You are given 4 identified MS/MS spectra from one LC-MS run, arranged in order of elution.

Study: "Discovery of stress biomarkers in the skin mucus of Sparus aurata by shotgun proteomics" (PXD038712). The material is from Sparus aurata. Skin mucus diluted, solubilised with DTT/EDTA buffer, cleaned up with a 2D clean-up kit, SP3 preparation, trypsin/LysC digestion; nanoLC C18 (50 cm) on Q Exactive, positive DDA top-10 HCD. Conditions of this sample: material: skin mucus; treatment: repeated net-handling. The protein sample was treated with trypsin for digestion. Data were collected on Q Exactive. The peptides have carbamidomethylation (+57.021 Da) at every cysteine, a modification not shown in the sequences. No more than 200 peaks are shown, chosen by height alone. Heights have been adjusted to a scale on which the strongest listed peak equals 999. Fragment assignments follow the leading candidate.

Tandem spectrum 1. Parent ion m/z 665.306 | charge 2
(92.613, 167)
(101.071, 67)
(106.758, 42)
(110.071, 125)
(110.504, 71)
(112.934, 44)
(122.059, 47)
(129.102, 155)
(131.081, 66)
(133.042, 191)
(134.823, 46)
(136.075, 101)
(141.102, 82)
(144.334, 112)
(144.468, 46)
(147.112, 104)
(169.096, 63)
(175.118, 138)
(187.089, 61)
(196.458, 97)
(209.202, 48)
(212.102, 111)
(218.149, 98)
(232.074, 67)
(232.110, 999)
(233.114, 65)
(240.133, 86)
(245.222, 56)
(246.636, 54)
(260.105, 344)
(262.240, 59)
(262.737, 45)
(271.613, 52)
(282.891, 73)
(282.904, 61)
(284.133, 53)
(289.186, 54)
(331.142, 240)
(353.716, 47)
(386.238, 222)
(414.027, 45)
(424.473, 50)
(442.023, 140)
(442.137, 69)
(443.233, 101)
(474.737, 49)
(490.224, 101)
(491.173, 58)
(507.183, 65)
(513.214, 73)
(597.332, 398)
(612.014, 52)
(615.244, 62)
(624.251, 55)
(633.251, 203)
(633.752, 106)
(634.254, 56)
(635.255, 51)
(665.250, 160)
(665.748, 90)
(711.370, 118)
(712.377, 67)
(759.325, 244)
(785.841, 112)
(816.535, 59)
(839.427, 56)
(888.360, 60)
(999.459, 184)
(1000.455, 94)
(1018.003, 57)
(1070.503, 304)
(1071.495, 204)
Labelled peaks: 101.07 = imm Q, 129.10 = y1-18, 133.04 = a1, 141.10 = internal PA-28, 147.11 = y1, 169.10 = internal PA, 212.10 = internal NP, 218.15 = y2, 232.07 = internal AC, 232.11 = a2, 233.11 = a2 M+1, 240.13 = internal PAA, 260.11 = b2, 289.19 = y3, 331.14 = b3, 386.24 = y4, 491.17 = b4, 597.33 = y6, 711.37 = y7, 712.38 = y7 M+1, 839.43 = y8, 999.46 = y9, 1000.46 = y9 M+1, 1070.50 = y10
Possible sequences:
1. CVACQNPNPAAK: 99%
Elemental formula: C53H88N18O18S2
Neutral mass: 1328.597 Da

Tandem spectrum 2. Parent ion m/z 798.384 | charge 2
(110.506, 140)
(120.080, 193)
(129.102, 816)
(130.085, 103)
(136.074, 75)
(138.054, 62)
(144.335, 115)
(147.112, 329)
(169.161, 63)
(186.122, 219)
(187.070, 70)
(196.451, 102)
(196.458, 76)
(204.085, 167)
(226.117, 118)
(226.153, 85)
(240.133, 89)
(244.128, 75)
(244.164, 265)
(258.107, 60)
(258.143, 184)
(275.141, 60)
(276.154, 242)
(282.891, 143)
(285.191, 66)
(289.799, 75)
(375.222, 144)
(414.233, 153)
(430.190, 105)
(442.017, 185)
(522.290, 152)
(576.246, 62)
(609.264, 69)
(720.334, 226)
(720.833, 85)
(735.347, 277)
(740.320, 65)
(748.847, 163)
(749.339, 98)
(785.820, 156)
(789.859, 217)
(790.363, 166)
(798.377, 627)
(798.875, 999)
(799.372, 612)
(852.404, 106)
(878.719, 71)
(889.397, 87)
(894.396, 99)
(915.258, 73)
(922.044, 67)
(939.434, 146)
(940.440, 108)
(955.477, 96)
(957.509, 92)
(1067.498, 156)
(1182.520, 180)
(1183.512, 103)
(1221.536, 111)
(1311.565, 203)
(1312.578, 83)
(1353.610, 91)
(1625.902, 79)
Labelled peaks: 120.08 = imm F, 129.10 = a2, 130.09 = y1-17, 147.11 = y1, 186.12 = internal GK, 258.14 = y2-18, 276.15 = y2, 285.19 = b3, 375.22 = y3, 414.23 = b4, 430.19 = internal GKED, 522.29 = y4, 720.33 = y12^2+, 720.83 = y12^2+ M+1, 748.85 = y13^2+, 789.86 = precursor-17^2+, 790.36 = precursor-17^2+ M+1, 798.38 = precursor^2+, 798.88 = precursor^2+ M+1, 799.37 = precursor^2+ M+2, 852.40 = y7, 939.43 = y8, 940.44 = y8 M+1, 1067.50 = y9, 1182.52 = y10, 1221.54 = b11, 1311.57 = y11, 1312.58 = y11 M+1
Possible sequences:
1. VGKEDQSSNEFVEK: 99%
Elemental formula: C67H106N18O27
Neutral mass: 1594.753 Da

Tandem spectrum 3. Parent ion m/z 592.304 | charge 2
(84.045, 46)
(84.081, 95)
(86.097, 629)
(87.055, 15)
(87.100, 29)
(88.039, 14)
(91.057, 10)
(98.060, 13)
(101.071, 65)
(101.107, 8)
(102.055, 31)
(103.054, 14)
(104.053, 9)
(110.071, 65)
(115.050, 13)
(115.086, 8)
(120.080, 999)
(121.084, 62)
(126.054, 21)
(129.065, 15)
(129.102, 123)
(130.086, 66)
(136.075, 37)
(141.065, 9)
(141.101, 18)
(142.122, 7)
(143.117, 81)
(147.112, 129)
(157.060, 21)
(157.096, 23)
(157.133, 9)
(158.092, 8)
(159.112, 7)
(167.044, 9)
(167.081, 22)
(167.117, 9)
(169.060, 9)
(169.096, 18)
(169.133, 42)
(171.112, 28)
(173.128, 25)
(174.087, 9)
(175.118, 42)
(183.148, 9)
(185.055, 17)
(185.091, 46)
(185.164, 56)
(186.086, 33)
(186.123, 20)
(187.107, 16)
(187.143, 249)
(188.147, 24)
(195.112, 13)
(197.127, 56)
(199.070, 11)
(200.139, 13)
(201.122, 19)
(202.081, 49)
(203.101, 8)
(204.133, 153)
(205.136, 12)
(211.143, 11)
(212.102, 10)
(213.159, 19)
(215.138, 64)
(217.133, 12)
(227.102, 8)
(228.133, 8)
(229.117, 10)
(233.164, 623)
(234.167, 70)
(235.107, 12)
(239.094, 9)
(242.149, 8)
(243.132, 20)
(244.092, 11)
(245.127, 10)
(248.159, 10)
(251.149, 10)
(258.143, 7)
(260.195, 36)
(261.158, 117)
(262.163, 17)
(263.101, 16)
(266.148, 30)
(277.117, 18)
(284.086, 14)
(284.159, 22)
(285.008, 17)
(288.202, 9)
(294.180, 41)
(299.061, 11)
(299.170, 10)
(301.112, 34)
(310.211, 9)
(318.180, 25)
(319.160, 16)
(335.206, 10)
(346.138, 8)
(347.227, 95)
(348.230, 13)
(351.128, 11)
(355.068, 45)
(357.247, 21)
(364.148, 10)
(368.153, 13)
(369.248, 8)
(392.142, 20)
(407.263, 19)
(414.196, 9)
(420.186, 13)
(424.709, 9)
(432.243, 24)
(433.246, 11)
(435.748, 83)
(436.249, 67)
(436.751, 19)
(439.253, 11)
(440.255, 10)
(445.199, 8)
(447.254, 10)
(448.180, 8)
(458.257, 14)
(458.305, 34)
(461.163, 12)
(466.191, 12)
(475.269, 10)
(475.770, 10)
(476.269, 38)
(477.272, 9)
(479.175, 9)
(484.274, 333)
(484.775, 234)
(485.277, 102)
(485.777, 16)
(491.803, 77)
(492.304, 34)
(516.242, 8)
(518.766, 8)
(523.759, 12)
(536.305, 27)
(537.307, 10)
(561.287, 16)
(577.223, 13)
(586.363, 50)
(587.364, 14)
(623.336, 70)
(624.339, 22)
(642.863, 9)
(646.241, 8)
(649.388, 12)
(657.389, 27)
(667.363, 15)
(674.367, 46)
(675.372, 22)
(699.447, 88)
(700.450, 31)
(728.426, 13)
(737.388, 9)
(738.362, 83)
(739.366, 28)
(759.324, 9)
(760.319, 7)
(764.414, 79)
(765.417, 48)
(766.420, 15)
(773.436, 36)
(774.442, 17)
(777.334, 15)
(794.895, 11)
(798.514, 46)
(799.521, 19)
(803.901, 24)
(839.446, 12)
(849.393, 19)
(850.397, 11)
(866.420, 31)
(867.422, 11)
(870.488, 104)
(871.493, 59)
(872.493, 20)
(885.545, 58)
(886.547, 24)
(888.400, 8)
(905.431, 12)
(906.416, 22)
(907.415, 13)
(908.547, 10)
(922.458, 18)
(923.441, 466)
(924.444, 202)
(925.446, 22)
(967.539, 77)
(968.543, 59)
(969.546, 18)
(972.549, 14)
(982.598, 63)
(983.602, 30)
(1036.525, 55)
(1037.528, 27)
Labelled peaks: 84.05 = imm E-18, 84.08 = imm K-17, 86.10 = imm L/I, 87.10 = imm L/I M+1, 88.04 = imm D, 101.07 = imm Q, 101.11 = imm K, 102.06 = imm E, 120.08 = imm F, 121.08 = imm F M+1, 129.10 = y1-18, 130.09 = y1-17, 143.12 = internal LG-28, 147.11 = y1, 158.09 = internal GQ-28, 171.11 = internal LG, 173.13 = internal SL-28, 186.09 = internal GQ, 201.12 = internal SL, 233.16 = a2, 234.17 = a2 M+1, 235.11 = internal DF-28, 244.09 = internal QD, 260.20 = y2, 261.16 = b2, 262.16 = b2 M+1, 263.10 = internal DF, 277.12 = internal FE, 299.17 = internal LGQ, 301.11 = internal GQD, 318.18 = b3, 346.14 = internal FES-18, 347.23 = y3, 348.23 = y3 M+1, 364.15 = internal FES, 392.14 = internal DFE, 414.20 = internal LGQD, 424.71 = y7-18^2+, 448.18 = internal GQDF, 458.26 = y4-18, 476.27 = y4, 477.27 = y4 M+1, 479.18 = internal DFES, 518.77 = y9^2+, 623.34 = y5, 624.34 = y5 M+1, 738.36 = y6, 739.37 = y6 M+1, 849.39 = y7-17, 850.40 = y7-17 M+1, 866.42 = y7, 867.42 = y7 M+1, 905.43 = y8-18, 906.42 = y8-17, 907.42 = y8-17 M+1, 923.44 = y8, 924.44 = y8 M+1, 925.45 = y8 M+2, 1036.53 = y9, 1037.53 = y9 M+1
Possible sequences:
1. FLGQDFESLK: 99%
Elemental formula: C55H82N12O17
Neutral mass: 1182.593 Da
Probably mixed in: TLPPVLELDGK/2 at m/z 591.34, with 204.13 = y2, 215.14 = b2, 319.16 = y3, 432.24 = y4, 561.29 = y5, 674.37 = y6, 773.44 = y7, 870.49 = y8, 967.54 = y9

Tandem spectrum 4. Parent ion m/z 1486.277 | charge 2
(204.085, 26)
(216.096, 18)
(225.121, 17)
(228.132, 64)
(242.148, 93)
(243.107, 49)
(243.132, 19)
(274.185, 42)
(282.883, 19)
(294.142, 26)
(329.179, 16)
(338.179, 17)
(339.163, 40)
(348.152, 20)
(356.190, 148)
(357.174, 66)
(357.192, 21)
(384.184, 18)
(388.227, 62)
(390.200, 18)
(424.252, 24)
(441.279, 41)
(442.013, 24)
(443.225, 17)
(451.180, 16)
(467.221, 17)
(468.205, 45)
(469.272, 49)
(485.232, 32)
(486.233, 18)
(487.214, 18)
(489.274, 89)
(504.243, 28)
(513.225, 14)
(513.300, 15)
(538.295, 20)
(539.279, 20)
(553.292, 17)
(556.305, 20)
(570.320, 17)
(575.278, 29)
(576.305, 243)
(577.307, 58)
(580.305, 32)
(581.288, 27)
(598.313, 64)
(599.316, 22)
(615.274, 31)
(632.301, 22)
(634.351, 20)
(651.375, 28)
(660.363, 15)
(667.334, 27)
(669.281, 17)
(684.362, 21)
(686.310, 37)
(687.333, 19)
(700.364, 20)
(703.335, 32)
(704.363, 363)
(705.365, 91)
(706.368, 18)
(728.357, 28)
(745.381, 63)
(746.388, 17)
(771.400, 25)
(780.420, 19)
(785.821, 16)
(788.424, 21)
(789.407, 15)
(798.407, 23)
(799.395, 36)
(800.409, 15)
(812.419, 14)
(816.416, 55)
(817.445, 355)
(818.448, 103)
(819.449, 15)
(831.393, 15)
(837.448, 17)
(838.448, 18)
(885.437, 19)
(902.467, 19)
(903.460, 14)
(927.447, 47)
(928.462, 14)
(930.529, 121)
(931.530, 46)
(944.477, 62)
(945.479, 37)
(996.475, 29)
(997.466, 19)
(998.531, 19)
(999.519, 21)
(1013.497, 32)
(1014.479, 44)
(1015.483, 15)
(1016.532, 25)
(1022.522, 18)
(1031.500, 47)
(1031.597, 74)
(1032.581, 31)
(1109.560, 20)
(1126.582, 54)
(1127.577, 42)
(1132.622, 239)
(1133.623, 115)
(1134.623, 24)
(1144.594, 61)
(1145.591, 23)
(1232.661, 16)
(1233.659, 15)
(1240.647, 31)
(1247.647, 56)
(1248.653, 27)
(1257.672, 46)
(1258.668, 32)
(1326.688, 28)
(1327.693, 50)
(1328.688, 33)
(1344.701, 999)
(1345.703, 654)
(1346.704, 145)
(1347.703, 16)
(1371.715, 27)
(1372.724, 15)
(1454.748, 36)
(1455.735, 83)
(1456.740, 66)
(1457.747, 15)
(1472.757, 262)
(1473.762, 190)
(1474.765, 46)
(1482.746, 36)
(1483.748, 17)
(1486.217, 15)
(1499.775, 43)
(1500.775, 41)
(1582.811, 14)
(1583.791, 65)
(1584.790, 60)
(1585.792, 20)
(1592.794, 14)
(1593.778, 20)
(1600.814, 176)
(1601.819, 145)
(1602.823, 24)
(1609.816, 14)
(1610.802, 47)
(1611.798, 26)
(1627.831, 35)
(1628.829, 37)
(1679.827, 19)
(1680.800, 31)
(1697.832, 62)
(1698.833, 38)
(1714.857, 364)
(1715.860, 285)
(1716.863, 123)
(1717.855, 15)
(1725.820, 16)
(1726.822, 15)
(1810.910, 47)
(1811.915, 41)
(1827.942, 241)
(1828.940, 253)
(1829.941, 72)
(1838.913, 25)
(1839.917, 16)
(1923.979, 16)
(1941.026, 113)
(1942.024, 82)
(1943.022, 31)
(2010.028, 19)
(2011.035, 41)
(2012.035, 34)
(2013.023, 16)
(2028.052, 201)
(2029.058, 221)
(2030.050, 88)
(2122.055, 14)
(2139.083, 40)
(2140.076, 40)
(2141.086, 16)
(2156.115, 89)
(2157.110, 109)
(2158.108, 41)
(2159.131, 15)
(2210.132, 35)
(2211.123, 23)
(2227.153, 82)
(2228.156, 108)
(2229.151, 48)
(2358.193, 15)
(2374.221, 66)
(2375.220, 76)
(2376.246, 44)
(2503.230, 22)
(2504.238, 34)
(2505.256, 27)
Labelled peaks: 216.10 = internal QS, 225.12 = b2-17, 228.13 = internal NL, 242.15 = b2, 243.11 = internal QN, 243.13 = internal LE, 274.19 = y2, 329.18 = internal QSL, 338.18 = b3-18, 339.16 = b3-17, 348.15 = internal EFA, 356.19 = b3, 357.17 = internal NLE, 357.19 = b3 M+1, 388.23 = y3, 390.20 = internal LEF, 441.28 = a4, 469.27 = b4, 485.23 = internal QNLE, 486.23 = internal QNLE M+1, 489.27 = y4, 504.24 = internal NLEF, 570.32 = a5, 576.31 = y5, 577.31 = y5 M+1, 580.31 = b5-18, 581.29 = b5-17, 598.31 = b5, 599.32 = b5 M+1, 687.33 = y6-17, 704.36 = y6, 705.37 = y6 M+1, 706.37 = y6 M+2, 728.36 = b6-17, 745.38 = b6, 746.39 = b6 M+1, 788.42 = a7, 798.41 = b7-18, 799.40 = b7-17, 816.42 = b7, 817.45 = y7, 818.45 = y7 M+1, 819.45 = y7 M+2, 927.45 = b8-17, 930.53 = y8, 931.53 = y8 M+1, 944.48 = b8, 945.48 = b8 M+1, 1013.50 = b9-18, 1014.48 = b9-17, 1015.48 = b9-17 M+1, 1031.50 = b9, 1126.58 = b10-18, 1127.58 = b10-18 M+1, 1132.62 = y10, 1133.62 = y10 M+1, 1134.62 = y10 M+2, 1144.59 = b10, 1145.59 = b10 M+1, 1240.65 = b11-17, 1247.65 = y11, 1248.65 = y11 M+1, 1257.67 = b11, 1258.67 = b11 M+1, 1326.69 = y12-18, 1344.70 = y12, 1345.70 = y12 M+1, 1346.70 = y12 M+2, 1347.70 = y12 M+3, 1371.72 = b12, 1372.72 = b12 M+1, 1454.75 = y13-18, 1455.74 = y13-17, 1456.74 = y13-17 M+1, 1457.75 = y13-17 M+2, 1472.76 = y13, 1473.76 = y13 M+1, 1474.77 = y13 M+2, 1482.75 = b13-17, 1483.75 = b13-17 M+1, 1499.78 = b13, 1500.78 = b13 M+1, 1582.81 = y14-18, 1583.79 = y14-17, 1584.79 = y14-17 M+1, 1585.79 = y14-17 M+2, 1600.81 = y14, 1601.82 = y14 M+1, 1602.82 = y14 M+2, 1609.82 = b14-18, 1610.80 = b14-17, 1611.80 = b14-17 M+1, 1627.83 = b14, 1628.83 = b14 M+1, 1697.83 = y15-17, 1698.83 = y15-17 M+1, 1714.86 = y15, 1715.86 = y15 M+1, 1716.86 = y15 M+2, 1717.86 = y15 M+3, 1810.91 = y16-17, 1811.92 = y16-17 M+1, 1827.94 = y16, 1828.94 = y16 M+1, 1829.94 = y16 M+2, 1941.03 = y17, 1942.02 = y17 M+1, 1943.02 = y17 M+2, 2010.03 = y18-18, 2011.04 = y18-17, 2012.04 = y18-17 M+1, 2013.02 = y18-17 M+2, 2028.05 = y18, 2029.06 = y18 M+1, 2030.05 = y18 M+2, 2139.08 = y19-17, 2140.08 = y19-17 M+1, 2141.09 = y19-17 M+2, 2156.12 = y19, 2157.11 = y19 M+1, 2158.11 = y19 M+2, 2210.13 = y20-17, 2211.12 = y20-17 M+1, 2227.15 = y20, 2228.16 = y20 M+1, 2229.15 = y20 M+2, 2374.22 = y21, 2375.22 = y21 M+1
Possible sequences:
1. LQNLEFAQSLLNQQPDTTIIQSTNVR: 99%
Elemental formula: C128H211N37O44
Neutral mass: 2970.539 Da